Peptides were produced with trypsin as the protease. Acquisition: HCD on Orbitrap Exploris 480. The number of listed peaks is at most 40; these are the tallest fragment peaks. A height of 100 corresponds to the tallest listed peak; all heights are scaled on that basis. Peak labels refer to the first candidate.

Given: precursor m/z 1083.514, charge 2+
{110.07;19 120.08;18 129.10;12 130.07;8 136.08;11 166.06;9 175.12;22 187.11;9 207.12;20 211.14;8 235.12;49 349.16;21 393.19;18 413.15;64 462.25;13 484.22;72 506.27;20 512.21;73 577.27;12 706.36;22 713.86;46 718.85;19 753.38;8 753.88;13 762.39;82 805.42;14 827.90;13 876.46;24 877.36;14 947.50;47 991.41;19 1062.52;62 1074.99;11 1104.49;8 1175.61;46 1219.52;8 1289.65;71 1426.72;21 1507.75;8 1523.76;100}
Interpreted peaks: 110.07: immonium H; 175.12: y1; 207.12: internal PH-CO; 235.12: internal PH; 349.16: internal PHN; 393.19: y3; 413.15: b3; 462.25: internal PHNI; 484.22: a4; 506.27: y4; 512.21: b4; 577.27: internal PHNID; 706.36: y6; 713.86: y13++; 753.38: y14-H2O++; 753.88: y14-NH3++; 762.39: y14++; 805.42: y7; 827.90: y15++; 876.46: y8; 877.36: b7; 947.50: y9; 991.41: b8; 1062.52: y10; 1074.99: prec-NH3++; 1104.49: b9; 1175.61: y11; 1219.52: b10; 1289.65: y12; 1426.72: y13; 1523.76: y14
First choice: (-17.03)-QWDVMPHNIDAAVAEIMSR [99%]
Mods: cyclisation to pyroglutamate on the N-terminus; Bonds covered: 14 of 18; Measured neutral mass: 2165.013 Da; Order not shown by the fragments: Q1-D3, A14-E15, M17-S18